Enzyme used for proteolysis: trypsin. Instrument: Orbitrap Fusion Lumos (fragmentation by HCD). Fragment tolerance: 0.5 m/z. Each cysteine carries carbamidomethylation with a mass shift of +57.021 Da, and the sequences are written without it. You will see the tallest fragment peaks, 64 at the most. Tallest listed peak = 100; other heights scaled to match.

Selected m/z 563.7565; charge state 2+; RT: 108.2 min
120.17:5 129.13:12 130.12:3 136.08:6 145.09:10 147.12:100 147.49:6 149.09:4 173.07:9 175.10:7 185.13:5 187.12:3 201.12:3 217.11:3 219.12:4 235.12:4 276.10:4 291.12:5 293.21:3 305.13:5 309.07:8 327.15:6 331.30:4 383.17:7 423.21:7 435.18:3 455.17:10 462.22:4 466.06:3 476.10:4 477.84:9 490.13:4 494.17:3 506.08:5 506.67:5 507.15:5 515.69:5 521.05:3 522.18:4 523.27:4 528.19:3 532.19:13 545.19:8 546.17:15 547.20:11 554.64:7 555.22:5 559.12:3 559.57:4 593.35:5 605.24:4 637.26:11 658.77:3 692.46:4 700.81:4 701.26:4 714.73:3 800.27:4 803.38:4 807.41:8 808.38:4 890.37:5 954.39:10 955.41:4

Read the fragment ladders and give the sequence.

With a charge of 2+, the precursor at m/z 563.7565 amounts to 1125.498 Da as a neutral molecule.

y fragments, read from the C-terminus, starting with one water and one proton (19.018):
y1 147.12: +128.10 = K/Q
y2 276.10: +128.98 = E
y3 423.21: +147.11 = F
y5 637.26: +214.05 = a mass that would fit D + V, or L/I + T
From the last y ion up to MH+: 489.25 = a gap, left open

The b ions, taken from the N-terminus, build up from a proton (1.007):
b? 327.15: +326.14 = tentatively Y + Y
b? 490.13: +162.98 = Y
b? 605.24: +115.11 = D

Between the cleavages of b 605.24 and y 423.21, by the precursor mass: 99.06 = V

What the steps support is <326.14>YDVFE(K/Q); they leave the rest open.

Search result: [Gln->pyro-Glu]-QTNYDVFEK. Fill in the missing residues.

Gap 326.14 -> [Gln->pyro-Glu]-QTN (326.123)
Whole peptide: calculated 1125.498 Da, measured 1125.498.

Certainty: 0.99
Fragment annotation: {"147.12": "y1", "276.10": "y2", "423.21": "y3", "637.26": "y5", "327.15": "b3", "490.13": "b4", "605.24": "b5", "129.13": "y1-H2O", "309.07": "b3-H2O", "185.13": "a2", "462.22": "a4", "120.17": "immonium F", "136.08": "immonium Y"}